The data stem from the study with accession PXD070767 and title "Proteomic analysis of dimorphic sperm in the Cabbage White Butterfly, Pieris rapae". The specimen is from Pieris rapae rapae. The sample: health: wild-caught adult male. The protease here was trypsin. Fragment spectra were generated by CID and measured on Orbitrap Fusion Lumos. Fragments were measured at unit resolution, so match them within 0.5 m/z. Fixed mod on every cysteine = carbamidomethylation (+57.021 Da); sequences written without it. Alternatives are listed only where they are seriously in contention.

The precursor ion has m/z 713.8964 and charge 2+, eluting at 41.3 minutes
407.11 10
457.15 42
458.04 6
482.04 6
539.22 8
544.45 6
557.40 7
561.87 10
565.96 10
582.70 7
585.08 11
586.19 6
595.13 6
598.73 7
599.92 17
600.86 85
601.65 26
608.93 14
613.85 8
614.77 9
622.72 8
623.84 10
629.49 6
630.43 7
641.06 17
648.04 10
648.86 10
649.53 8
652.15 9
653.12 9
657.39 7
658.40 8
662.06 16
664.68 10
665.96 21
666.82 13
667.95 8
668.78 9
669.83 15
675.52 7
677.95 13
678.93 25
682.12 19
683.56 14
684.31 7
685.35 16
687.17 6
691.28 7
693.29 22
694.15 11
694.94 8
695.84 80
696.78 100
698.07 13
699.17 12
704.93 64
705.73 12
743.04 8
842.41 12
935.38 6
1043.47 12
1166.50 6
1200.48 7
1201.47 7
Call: LLSANEDVKPVNK
Reliability: 99%
Molecular formula: C62H107N17O21; Monoisotopic mass: 1425.7827 Da; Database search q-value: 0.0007; Measured neutral mass: 1425.778 Da; Order taken from the database: A4-V8, P10-V11, N12-K13
Interpreted peaks: 457.15 y4, 458.04 y4 isotope, 557.40 y10^2, 600.86 y11^2, 657.39 y12^2, 704.93 precursor-H2O^2, 842.41 b8, 1166.50 b11, 1200.48 y11, 1201.47 y11 isotope